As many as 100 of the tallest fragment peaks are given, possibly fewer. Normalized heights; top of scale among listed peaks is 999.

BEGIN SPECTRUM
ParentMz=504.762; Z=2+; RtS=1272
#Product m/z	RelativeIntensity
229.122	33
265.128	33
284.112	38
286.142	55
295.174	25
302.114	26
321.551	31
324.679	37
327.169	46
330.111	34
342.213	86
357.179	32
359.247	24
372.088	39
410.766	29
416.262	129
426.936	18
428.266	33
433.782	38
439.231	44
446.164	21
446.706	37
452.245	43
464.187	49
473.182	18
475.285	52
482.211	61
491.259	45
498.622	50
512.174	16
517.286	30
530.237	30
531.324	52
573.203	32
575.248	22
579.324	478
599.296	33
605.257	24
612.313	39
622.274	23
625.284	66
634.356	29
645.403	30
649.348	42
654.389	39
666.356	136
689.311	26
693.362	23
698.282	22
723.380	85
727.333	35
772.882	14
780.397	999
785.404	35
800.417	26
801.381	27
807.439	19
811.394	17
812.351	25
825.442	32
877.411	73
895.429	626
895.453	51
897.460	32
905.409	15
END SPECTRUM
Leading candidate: LDGGSYGLAR
Reliability: 0.50
Other contenders: IDGGSYGLAR (prob. 0.50)
The sequence fits with Ile and with Leu.
Observed mass: 1007.509 Da
Ion assignments, assuming the first:
b2	229.122
b3	286.142
y6-H2O++	324.679
y3-NH3	342.213
y3	359.247
y4	416.262
b6-H2O	575.248
y5	579.324
y6	666.356
y7	723.380
y8	780.397
y9-H2O	877.411
y9	895.429

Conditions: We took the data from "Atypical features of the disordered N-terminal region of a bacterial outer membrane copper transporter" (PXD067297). The specimen is from Caulobacter vibrioides NA1000. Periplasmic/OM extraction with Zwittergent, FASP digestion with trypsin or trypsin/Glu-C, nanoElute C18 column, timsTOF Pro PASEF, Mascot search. The sample: strain: NA1000; medium: PYE. enzyme=trypsin. Spectrometer: timsTOF Pro.